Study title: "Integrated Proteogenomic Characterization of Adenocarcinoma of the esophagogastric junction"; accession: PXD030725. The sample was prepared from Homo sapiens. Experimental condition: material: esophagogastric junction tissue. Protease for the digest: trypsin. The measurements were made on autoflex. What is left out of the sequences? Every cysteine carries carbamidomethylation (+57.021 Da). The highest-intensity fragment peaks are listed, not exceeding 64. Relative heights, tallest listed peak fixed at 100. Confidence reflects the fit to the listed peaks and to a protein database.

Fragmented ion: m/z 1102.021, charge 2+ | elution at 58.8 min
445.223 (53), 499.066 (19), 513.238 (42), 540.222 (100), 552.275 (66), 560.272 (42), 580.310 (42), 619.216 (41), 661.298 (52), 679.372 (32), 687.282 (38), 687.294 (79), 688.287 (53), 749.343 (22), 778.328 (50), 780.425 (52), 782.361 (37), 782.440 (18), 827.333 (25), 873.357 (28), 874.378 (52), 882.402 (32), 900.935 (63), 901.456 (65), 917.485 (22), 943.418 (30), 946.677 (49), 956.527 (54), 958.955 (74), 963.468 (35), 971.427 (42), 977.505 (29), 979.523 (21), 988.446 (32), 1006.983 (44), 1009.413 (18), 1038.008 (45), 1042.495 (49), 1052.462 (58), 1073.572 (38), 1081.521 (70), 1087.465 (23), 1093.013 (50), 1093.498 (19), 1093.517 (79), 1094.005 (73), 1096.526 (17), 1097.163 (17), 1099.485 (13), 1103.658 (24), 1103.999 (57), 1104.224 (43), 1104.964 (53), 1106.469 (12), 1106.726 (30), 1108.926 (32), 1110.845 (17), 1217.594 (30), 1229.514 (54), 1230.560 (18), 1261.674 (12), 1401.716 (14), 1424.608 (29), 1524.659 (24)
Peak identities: 580.310 [y4]; 679.372 [y5]; 780.425 [y6]; 917.485 [y7]; 552.275 [y9^2]; 1217.594 [y10]; 900.935 [y14^2]; 540.222 [b4]; 687.294 [b5]; 873.357 [b6]; 1229.514 [b9]; 1524.659 [b12]; 1042.495 [y16-18^2]; 1093.013 [p-18^2]; 1093.517 [p-17^2]
First choice: TWDHFWLNEGHTVYLER
Certainty: almost certain, 99%
Mods: none | Formula: C103H139N27O28 | Cleavages seen: 11 of 16 | Protein's organism: Homo sapiens | Neutral mass: 2202.027 Da | Residues whose order the peaks leave open: T1-D3, Y14-R17